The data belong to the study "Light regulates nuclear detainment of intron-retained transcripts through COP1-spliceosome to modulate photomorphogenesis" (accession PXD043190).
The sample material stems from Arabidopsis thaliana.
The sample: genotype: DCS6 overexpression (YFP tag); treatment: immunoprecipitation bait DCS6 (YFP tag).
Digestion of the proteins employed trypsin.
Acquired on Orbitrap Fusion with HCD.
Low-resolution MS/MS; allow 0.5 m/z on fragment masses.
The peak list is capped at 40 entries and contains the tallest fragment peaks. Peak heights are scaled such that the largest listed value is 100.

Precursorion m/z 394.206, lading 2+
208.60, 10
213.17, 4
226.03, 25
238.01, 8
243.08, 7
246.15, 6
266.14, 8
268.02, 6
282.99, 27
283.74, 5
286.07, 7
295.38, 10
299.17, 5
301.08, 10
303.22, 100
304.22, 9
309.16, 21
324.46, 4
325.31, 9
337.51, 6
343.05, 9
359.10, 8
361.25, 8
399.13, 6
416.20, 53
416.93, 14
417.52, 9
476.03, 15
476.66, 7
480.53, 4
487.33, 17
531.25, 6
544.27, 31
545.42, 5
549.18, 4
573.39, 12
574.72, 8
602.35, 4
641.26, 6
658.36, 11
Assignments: y2+ = 246.15, y3+ = 303.22, y4+ = 416.20, y4++ = 208.60, y5+ = 487.33, y6+ = 544.27, y7+ = 658.36, b3+ = 301.08, y3-NH3+ = 286.07, y4-NH3+ = 399.13, y7-NH3+ = 641.26, b2-H2O+ = 226.03, b3-H2O+ = 282.99, y6+ 13C = 545.42
Possible identities:
- ENGALGAR	0.99
Chemical formula: C31H54N12O12
Monoisotopic mass: 786.3984 Da